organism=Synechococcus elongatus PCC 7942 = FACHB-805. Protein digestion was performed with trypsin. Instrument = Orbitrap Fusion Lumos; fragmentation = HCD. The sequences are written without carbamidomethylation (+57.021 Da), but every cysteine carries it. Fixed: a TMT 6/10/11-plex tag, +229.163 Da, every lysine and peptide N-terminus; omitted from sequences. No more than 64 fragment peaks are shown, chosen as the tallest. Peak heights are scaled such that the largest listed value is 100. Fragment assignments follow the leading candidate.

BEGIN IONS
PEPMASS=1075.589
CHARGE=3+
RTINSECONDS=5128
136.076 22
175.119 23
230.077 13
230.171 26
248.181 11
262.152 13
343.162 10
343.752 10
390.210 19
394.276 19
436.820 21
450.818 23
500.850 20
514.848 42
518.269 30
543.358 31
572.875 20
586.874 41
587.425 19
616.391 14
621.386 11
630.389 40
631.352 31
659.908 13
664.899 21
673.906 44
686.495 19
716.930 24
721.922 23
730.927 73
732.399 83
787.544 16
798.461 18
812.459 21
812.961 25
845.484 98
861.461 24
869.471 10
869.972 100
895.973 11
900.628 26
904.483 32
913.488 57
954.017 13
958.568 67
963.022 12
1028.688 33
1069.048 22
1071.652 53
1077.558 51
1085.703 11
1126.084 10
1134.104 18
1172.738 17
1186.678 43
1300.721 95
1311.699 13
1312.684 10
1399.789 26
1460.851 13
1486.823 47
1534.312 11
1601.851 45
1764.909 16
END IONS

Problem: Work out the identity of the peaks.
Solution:
869.97 b12^2
845.48 y7
1300.72 y11
732.40 y6
730.93 b10^2
958.57 y8
913.49 b13^2
1071.65 y9
1077.56 b16^2
1486.82 y13
1601.85 y14
673.91 b9^2
1186.68 y10
514.85 b5^2
586.87 b7^2
630.39 b8^2
1028.69 b5
904.48 b13-H2O^2
543.36 b6^2
631.35 y5
518.27 y4
1399.79 y12
230.17 whole tag
900.63 b4
812.96 b11^2 13C
861.46 b12-NH3^2
175.12 y1
721.92 b10-H2O^2
450.82 b4^2
136.08 Y immonium
1069.05 b16-NH3^2
812.46 b11^2
664.90 b9-H2O^2
390.21 y3
686.50 b2
587.43 b1
394.28 b3^2
1134.10 b17^2
1172.74 b7
1764.91 y15
787.54 b3
230.08 int. ND
262.15 y2
1460.85 b10
954.02 b14-H2O^2
963.02 b14^2
1085.70 b6
621.39 b8-H2O^2
343.75 b2^2
343.16 int. NDL

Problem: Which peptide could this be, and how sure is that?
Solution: KVTLQGSSSNYDSVNDLLLTLQQSR (secure)